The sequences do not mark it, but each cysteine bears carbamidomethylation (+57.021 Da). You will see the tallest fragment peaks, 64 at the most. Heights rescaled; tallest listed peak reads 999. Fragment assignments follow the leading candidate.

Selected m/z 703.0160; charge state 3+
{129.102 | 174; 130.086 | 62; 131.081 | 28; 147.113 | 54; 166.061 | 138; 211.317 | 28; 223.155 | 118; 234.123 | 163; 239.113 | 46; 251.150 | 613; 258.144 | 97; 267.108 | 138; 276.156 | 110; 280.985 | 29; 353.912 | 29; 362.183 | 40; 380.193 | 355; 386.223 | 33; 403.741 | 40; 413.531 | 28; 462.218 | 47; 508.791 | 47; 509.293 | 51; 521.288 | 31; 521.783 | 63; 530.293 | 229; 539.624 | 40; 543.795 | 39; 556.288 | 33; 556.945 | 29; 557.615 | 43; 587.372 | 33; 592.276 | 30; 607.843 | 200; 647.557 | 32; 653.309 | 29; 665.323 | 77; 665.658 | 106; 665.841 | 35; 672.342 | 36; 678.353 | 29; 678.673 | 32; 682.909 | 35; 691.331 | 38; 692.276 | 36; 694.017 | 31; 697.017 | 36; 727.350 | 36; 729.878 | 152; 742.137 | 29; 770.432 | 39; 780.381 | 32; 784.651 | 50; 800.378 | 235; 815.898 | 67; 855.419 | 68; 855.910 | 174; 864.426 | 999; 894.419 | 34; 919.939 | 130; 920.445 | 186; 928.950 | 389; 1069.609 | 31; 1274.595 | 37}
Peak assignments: 864.43 y(14)^2 | 251.15 b(2) | 928.95 y(15)^2 | 380.19 b(3) | 607.84 y(9)^2 | 920.45 y(15)-H2O^2 isotope | 855.91 y(14)-NH3^2 | 129.10 y(1)-H2O | 729.88 y(11)^2 | 267.11 int. HE | 919.94 y(15)-H2O^2 | 223.16 a(2) | 665.66 y(16)^3 isotope | 258.14 y(2)-NH3 | 665.32 y(16)^3 | 855.42 y(14)-H2O^2 | 815.90 y(13)^2 | 130.09 y(1)-NH3 | 147.11 y(1) | 239.11 int. HE-CO | 362.18 b(3)-H2O | 770.43 y(6)-NH3 | 697.02 precursor-H2O^3 | 587.37 y(4)
Hits:
- LHEPGDEDQLWAERRQK 0.90
Modifications: none | Molecular formula: C90H139N29O30 | Calculated monoisotopic mass: 2106.0243 Da | Precursor error: +0.9 ppm | Protein: Protein PRRC2C-like (LOC113493000, A0A7E5VE28) | Residues: 318-334 | Taxon: Trichoplusia ni | Measured neutral mass: 2106.026 Da

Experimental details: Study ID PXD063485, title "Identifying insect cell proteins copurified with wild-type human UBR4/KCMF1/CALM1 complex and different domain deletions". The sample under study is from Trichoplusia ni. Sample conditions: strain: High Five cells; material: purified recombinant human UBR4/KCMF1/CALM1 complex with copurified insect proteins; extract: HisTrap affinity and size-exclusion purification. enzyme=trypsin. Note that the data were acquired on Orbitrap Exploris 480 with HCD fragmentation.